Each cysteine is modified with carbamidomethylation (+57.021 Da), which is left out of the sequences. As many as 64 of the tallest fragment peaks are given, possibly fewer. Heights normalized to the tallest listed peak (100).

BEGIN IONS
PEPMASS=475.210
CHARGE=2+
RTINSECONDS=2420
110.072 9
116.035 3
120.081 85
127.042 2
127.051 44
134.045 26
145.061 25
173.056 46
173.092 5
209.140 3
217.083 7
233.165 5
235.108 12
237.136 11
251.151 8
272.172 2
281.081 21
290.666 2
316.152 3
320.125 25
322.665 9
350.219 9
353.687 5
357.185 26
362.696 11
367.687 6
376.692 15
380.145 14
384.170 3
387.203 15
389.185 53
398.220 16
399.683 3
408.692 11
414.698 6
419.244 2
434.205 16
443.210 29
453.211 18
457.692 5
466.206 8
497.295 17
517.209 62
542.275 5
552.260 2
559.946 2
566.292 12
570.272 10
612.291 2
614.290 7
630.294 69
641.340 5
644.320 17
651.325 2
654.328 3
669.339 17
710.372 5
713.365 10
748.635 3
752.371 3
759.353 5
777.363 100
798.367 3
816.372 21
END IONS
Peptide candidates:
1. GDFIHVM[Oxidation]D (0.99)
Modifications: oxidation on M7
Elemental formula: C41H60N10O14S
Bond coverage: 6 of 7
From protein: Growth factor receptor-bound protein 2 (GRB2, P62993)
Protein's organism: Homo sapiens
Residues the ladder does not order: G1-D2
What each peak is:
  134.045 y1
  281.081 y2
  517.209 y4
  630.294 y5
  777.363 y6
  389.185 y6^2
  173.056 b2
  320.125 b3
  570.272 b5
  669.339 b6
  816.372 b7
  408.692 b7^2
  116.035 y1-18
  217.083 y2-64
  316.152 y3-64
  453.211 y4-64
  566.292 y5-64
  713.365 y6-64
  759.353 y6-18
  357.185 y6-64^2
  552.260 b5-18
  651.325 b6-18
  752.371 b7-64
  798.367 b7-18
  399.683 b7-18^2
  145.061 a2
  542.275 a5
  641.340 a6
  443.210 prec-64^2
  466.206 prec-18^2
  209.140 internal HV-28
  237.136 internal HV
  251.151 internal IH
  350.219 internal IHV
  384.170 internal HVM[Oxidation]
  398.220 internal FIH
  110.072 immonium H
  120.081 immonium F

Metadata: The specimen is from Homo sapiens. Spectra were acquired by HCD fragmentation.